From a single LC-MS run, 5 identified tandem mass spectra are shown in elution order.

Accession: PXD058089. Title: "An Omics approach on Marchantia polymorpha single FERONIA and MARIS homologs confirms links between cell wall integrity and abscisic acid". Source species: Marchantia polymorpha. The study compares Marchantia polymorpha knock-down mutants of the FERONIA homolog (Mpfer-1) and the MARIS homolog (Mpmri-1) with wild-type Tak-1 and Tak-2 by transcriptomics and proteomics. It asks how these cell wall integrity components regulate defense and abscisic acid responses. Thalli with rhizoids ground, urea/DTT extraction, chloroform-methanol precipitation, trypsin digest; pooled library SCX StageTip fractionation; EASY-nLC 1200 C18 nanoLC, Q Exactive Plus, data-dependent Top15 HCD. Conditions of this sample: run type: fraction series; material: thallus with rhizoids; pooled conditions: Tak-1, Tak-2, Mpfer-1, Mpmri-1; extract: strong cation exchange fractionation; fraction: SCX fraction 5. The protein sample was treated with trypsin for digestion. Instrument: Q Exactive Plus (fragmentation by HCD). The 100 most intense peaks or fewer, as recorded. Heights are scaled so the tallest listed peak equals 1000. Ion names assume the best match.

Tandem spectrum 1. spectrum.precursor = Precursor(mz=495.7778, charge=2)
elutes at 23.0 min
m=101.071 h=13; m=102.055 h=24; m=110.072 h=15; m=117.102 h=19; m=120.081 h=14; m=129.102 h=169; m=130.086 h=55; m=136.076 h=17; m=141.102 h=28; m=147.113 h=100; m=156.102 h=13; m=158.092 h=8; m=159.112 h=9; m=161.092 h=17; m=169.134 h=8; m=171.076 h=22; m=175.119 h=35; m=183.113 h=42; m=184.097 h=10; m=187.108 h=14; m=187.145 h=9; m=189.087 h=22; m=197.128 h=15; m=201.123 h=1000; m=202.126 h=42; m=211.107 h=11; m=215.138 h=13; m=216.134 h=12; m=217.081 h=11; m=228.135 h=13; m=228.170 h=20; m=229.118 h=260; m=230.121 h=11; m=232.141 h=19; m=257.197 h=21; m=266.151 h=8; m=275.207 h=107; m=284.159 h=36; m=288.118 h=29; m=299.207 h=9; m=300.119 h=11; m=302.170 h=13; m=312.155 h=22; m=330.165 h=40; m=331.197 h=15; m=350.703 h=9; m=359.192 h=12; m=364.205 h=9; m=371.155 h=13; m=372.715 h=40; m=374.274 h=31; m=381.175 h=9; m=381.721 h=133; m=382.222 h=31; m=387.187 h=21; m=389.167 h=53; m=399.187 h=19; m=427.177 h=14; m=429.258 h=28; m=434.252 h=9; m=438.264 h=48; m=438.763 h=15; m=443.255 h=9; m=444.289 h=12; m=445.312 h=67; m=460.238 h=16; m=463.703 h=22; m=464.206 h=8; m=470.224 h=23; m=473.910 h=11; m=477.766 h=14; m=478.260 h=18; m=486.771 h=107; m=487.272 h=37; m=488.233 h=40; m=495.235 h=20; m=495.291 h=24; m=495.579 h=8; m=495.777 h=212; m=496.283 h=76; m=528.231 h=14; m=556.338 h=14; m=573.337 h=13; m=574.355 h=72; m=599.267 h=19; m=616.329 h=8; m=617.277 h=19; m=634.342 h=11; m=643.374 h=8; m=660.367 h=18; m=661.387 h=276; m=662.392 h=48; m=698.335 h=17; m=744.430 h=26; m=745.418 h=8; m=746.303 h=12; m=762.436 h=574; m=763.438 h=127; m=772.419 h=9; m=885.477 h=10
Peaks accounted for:
y1	147.113
y2	275.207
y3	374.274
y4	445.312
y5	574.355
y6	661.387
y6++	331.197
y7	762.436
y7++	381.721
y8++	438.264
b2	229.118
b3	330.165
b6	617.277
y1-H2O	129.102
y1-NH3	130.086
y2-H2O	257.197
y6-H2O	643.374
y7-H2O	744.430
y7-H2O++	372.715
y8-H2O++	429.258
b2-H2O	211.107
b3-H2O	312.155
b4-H2O	399.187
b5-H2O	528.231
b6-H2O	599.267
b7-H2O	698.335
a2	201.123
a3	302.170
parent-H2O++	486.771
parent++	495.777
internal-TS-CO	161.092
internal-TS-H2O	171.076
internal-LT-CO	187.145
internal-TS	189.087
internal-LT-H2O	197.128
internal-LT	215.138
internal-SE	217.081
internal-VK	228.170
internal-SEA	288.118
internal-AVK	299.207
internal-SEAV	387.187
internal-TSEA	389.167
imm E	102.055
a2 isotope	202.126
b2 isotope	230.121
y7++ isotope	382.222
y8++ isotope	438.763
parent-H2O++ isotope	487.272
y6 isotope	662.392
y7 isotope	763.438
Interpretation: DLTSEAVKK [near certain, 99%]
Modified residues: none
Theoretical neutral mass: 989.5393 Da

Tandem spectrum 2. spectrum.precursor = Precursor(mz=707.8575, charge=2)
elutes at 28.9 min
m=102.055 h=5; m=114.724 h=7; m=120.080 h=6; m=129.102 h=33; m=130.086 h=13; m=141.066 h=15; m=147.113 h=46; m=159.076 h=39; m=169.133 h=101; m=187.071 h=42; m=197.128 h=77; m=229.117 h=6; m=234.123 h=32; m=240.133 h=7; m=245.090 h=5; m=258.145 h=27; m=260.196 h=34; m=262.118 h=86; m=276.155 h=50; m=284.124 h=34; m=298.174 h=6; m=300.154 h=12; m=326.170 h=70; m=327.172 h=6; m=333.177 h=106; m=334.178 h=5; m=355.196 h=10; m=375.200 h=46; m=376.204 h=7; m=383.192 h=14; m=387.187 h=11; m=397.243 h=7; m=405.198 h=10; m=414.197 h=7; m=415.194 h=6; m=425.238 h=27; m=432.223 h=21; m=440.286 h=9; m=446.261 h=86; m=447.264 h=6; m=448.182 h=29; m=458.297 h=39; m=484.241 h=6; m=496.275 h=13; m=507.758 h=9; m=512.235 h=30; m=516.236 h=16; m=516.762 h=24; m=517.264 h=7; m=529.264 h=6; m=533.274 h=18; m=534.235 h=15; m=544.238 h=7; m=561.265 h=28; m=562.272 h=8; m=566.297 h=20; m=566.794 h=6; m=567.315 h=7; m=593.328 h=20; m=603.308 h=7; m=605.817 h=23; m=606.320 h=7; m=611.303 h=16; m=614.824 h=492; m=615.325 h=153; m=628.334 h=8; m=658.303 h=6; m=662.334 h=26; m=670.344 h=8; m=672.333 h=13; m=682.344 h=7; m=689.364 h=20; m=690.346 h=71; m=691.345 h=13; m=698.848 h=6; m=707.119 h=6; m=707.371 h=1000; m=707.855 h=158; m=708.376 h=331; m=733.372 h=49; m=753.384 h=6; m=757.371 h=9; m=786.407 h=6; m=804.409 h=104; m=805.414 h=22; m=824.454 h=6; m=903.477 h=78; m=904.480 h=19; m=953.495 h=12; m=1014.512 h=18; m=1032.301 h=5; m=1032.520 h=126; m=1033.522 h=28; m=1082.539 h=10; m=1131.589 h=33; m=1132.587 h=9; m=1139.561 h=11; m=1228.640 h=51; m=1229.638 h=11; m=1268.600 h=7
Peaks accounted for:
y1	147.113
y2	276.155
y3	405.198
y4	534.235
y5	662.334
y6	733.372
y7	804.409
y8	903.477
y9	1032.520
y9++	516.762
y10	1131.589
y10++	566.297
y11	1228.640
y11++	614.824
b2	187.071
b3	284.124
b4	383.192
b5	512.235
b6	611.303
b7	682.344
b8	753.384
b11	1139.561
b12	1268.600
y1-H2O	129.102
y1-NH3	130.086
y2-H2O	258.145
y3-H2O	387.187
y9-H2O	1014.512
y9-H2O++	507.758
y11-H2O++	605.817
y12-H2O++	670.344
a2	159.076
a4	355.196
a5	484.241
parent-H2O++	698.848
parent++	707.855
internal-PV-CO	169.133
internal-PV	197.128
internal-VE	229.117
internal-EVA	300.154
internal-EPV	326.170
internal-PVEV	425.238
internal-PVEVA	496.275
internal-PVEVAA	567.315
imm E	102.055
internal-EPV isotope	327.172
y9++ isotope	517.264
y10++ isotope	566.794
y11-H2O++ isotope	606.320
y11++ isotope	615.325
y7 isotope	805.414
y8 isotope	904.480
y9 isotope	1033.522
y10 isotope	1132.587
y11 isotope	1229.638
Interpretation: GEPVEVAAKEEEK [near certain, 99%]
Modified residues: none
Theoretical neutral mass: 1413.6987 Da
Protein: Hyaluronan/mRNA-binding protein domain-containing protein (Mp_4g04410, A0AAF6B6A9)

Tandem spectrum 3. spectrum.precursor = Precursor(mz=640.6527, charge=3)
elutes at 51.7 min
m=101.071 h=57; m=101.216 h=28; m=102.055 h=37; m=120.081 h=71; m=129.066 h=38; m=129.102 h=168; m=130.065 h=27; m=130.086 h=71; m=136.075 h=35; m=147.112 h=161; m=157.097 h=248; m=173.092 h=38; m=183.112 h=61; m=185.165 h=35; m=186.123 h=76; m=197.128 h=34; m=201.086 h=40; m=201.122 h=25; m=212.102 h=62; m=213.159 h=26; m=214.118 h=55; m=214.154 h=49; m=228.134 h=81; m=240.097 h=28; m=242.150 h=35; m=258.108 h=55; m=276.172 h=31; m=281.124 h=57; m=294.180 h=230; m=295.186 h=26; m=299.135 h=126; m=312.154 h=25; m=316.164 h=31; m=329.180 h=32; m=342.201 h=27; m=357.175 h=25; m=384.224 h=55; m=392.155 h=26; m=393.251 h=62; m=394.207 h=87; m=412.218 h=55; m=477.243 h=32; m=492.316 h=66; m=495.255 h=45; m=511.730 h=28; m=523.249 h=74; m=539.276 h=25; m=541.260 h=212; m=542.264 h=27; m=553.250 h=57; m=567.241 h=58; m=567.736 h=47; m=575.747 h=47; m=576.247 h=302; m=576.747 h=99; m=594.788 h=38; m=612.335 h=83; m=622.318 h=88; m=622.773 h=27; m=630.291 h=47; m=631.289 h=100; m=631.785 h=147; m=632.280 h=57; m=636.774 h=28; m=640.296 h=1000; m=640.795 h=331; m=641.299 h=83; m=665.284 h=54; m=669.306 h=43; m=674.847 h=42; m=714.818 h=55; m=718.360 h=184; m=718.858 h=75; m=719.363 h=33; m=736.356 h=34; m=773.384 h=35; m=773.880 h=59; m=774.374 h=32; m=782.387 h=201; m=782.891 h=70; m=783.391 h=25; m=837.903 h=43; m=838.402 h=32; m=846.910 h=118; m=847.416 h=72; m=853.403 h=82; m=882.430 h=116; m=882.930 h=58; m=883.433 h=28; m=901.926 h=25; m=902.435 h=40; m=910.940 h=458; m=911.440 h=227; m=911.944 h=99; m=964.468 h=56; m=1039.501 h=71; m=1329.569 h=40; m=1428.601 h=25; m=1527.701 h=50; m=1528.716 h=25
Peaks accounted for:
y1	147.112
y2	294.180
y3	393.251
y3++	197.128
y4	492.316
y11++	674.847
y12++	718.360
y13++	782.387
y14++	846.910
y15++	882.430
y16++	910.940
b2	157.097
b3	228.134
b4	357.175
b13++	714.818
b14	1527.701
y1-NH3	130.086
y2-H2O	276.172
y13-H2O++	773.384
y13-NH3++	773.880
y14-H2O++	837.903
y16-H2O++	901.926
a2	129.102
a4	329.180
internal-GA	129.066
internal-AE-CO	173.092
internal-AE	201.086
internal-EQ-H2O	240.097
internal-EQ	258.108
imm Q	101.071
imm E	102.055
imm F	120.081
y2 isotope	295.186
y12++ isotope	718.858
y12++ 2nd isotope	719.363
y13++ isotope	782.891
y13++ 2nd isotope	783.391
y14-H2O++ isotope	838.402
y14++ isotope	847.416
y15++ isotope	882.930
y15++ 2nd isotope	883.433
y16-H2O++ isotope	902.435
y16++ isotope	911.440
y16++ 2nd isotope	911.944
b14 isotope	1528.716
Interpretation: VGAEQSNDRVEQDVVFK [near certain, 99%]
Modified residues: none
Theoretical neutral mass: 1918.9385 Da

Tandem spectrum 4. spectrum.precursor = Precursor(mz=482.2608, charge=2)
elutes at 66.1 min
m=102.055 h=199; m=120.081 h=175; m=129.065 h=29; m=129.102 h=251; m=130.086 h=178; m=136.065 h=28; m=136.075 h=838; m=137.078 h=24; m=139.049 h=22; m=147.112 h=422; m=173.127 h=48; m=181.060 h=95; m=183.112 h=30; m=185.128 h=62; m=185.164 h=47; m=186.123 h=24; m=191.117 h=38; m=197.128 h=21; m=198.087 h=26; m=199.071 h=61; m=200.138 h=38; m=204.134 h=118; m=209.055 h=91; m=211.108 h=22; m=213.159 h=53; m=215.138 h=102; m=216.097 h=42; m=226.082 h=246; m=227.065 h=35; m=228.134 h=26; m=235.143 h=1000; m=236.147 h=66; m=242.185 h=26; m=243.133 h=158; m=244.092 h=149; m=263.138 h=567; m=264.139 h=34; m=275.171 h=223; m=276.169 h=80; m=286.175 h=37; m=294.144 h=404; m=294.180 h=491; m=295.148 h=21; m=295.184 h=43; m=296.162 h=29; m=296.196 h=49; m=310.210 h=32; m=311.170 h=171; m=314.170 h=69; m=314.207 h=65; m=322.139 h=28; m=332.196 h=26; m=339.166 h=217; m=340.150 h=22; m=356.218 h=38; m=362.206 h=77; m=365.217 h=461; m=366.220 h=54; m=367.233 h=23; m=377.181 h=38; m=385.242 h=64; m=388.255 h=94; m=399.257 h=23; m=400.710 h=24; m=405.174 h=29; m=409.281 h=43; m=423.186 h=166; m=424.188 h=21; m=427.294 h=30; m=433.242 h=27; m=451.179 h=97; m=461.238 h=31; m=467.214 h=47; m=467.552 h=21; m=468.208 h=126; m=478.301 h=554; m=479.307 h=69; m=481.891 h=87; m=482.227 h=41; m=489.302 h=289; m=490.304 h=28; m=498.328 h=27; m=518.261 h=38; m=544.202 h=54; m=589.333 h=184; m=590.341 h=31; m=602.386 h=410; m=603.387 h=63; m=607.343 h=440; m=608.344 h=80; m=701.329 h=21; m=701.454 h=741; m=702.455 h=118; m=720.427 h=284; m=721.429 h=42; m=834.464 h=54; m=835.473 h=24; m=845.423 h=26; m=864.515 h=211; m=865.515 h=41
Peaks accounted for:
y1	147.112
y2	294.180
y3	365.217
y4	478.301
y5	607.343
y6	720.427
y7	834.464
b2	244.092
y1-H2O	129.102
y1-NH3	130.086
y2-H2O	276.169
y5-H2O	589.333
b2-H2O	226.082
b2-NH3	227.065
b3-H2O	339.166
b3-NH3	340.150
b4-H2O	468.208
a1	102.055
a2	216.097
internal-ELA-H2O	296.162
internal-ELA	314.170
internal-LAF	332.196
internal-LEL	356.218
internal-ELAF	461.238
imm F	120.081
y2 isotope	295.184
y3 isotope	366.220
y4 isotope	479.307
y5-H2O isotope	590.341
y5 isotope	608.344
y6 isotope	721.429
y7 isotope	835.473
Interpretation: ENLELAFK [near certain, 99%]
Modified residues: none
Theoretical neutral mass: 962.5073 Da
Looks chimeric with: VYVITLAGK/2 at m/z 482.30, with y2 204.134, b2 263.138, y3 275.171, b3 362.206, y4 388.255, y5 489.302, y6 602.386, y7 701.454, y8 864.515

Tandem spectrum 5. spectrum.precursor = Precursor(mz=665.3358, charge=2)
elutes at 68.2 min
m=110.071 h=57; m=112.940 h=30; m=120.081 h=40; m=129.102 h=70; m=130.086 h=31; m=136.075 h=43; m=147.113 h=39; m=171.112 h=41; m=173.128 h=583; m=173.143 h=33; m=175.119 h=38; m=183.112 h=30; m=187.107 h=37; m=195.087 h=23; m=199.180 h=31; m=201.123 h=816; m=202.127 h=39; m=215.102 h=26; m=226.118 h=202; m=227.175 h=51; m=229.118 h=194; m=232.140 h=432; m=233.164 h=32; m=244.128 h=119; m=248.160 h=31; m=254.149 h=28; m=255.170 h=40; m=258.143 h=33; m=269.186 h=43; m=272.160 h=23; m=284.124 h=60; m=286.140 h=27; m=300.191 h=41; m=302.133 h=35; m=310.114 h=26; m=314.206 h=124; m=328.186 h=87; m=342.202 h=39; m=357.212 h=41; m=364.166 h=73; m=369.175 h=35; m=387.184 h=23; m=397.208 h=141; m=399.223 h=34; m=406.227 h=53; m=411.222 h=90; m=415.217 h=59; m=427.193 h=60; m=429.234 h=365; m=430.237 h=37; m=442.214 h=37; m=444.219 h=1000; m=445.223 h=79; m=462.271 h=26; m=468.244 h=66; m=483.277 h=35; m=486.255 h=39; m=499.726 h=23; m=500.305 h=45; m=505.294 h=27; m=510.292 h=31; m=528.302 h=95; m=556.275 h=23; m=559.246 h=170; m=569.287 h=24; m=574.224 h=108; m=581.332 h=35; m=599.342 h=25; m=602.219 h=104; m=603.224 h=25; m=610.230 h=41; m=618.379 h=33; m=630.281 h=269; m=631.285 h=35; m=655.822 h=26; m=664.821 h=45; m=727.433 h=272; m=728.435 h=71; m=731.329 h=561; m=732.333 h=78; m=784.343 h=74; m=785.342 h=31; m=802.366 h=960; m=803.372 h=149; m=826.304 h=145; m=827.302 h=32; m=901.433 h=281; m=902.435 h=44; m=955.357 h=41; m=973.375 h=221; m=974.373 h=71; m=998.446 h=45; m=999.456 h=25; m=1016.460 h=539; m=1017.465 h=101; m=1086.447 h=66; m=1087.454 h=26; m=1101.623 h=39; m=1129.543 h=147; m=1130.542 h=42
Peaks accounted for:
y1	175.119
y2	232.140
y4	444.219
y5	559.246
y6	630.281
y7	731.329
y8	802.366
y9	901.433
y10	1016.460
y11	1129.543
b2	201.123
b3	314.206
b4	429.234
b5	528.302
b6	599.342
y4-NH3	427.193
y9-H2O++	442.214
y10-H2O	998.446
y10-H2O++	499.726
y11-H2O++	556.275
b2-H2O	183.112
b4-H2O	411.222
b5-H2O	510.292
b6-H2O	581.332
a2	173.128
a5	500.305
internal-VA	171.112
internal-DV-CO	187.107
internal-LI-CO	199.180
internal-DV	215.102
internal-ATA-H2O	226.118
internal-LI	227.175
internal-ID	229.118
internal-ATA	244.128
internal-VAT-H2O	254.149
internal-VAT	272.160
internal-ADP	284.124
internal-DVA	286.140
internal-IDV	328.186
internal-LID	342.202
internal-DVAT	387.184
internal-IDVA	399.223
b2 isotope	202.127
b4 isotope	430.237
y4 isotope	445.223
y6 isotope	631.285
y7 isotope	732.333
y8 isotope	803.372
y9 isotope	902.435
y10-H2O isotope	999.456
y10 isotope	1017.465
y11 isotope	1130.542
Interpretation: SLIDVATADPDGR [near certain, 99%]
Modified residues: none
Theoretical neutral mass: 1328.6572 Da
Protein: ATP citrate synthase (AXG93_4908s1150, A0A176WA76)